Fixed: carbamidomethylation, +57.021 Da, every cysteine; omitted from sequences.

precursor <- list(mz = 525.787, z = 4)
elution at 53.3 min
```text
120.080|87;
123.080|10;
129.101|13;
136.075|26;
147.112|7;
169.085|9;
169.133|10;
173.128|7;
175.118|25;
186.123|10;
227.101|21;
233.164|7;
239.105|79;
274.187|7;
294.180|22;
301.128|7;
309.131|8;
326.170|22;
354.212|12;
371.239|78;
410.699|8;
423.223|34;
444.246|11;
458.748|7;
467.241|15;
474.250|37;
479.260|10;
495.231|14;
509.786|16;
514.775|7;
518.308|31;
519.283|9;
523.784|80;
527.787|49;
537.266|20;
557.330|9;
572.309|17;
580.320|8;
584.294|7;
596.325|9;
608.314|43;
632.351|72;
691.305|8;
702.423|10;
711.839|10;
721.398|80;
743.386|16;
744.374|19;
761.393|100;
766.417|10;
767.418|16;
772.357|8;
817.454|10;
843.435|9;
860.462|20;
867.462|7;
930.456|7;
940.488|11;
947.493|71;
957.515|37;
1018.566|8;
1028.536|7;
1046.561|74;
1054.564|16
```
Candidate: TQQHILPEVPPVENFPVR
Confidence in the match: 99%
Modified residues: none
Chemical formula: C96H150N26O27
Cleavages seen: 13 of 17
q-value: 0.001
Organism: Saccharomyces cerevisiae
Measured neutral mass: 2099.119 Da
Fragment matches:
175.118 → y1
274.187 → y2
371.239 → y3
186.123 → y3^2+
518.308 → y4
632.351 → y5
761.393 → y6
860.462 → y7
957.515 → y8
479.260 → y8^2+
1054.564 → y9
527.787 → y9^2+
495.231 → b4
608.314 → b5
721.398 → b6
947.493 → b8
474.250 → b8^2+
1046.561 → b9
523.784 → b9^2+
572.309 → b10^2+
354.212 → y3-NH3
743.386 → y6-H2O
744.374 → y6-NH3
843.435 → y7-NH3
940.488 → y8-NH3
514.775 → b9-H2O^2+
580.320 → a5
1018.566 → a9
227.101 → internal-PE
294.180 → internal-VPP
326.170 → internal-PEV
423.223 → internal-PEVP
537.266 → internal-PPVEN
120.080 → immonium F

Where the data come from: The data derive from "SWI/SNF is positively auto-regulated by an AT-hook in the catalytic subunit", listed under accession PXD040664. Sample from Saccharomyces cerevisiae. Conditions of this sample: material: purified SWI/SNF complex bound to nucleosomes; treatment: BS3 crosslinking; dose: 115 uM BS3; time: 2 h crosslinking. Protease: trypsin. These are HCD spectra acquired on LTQ Orbitrap Elite.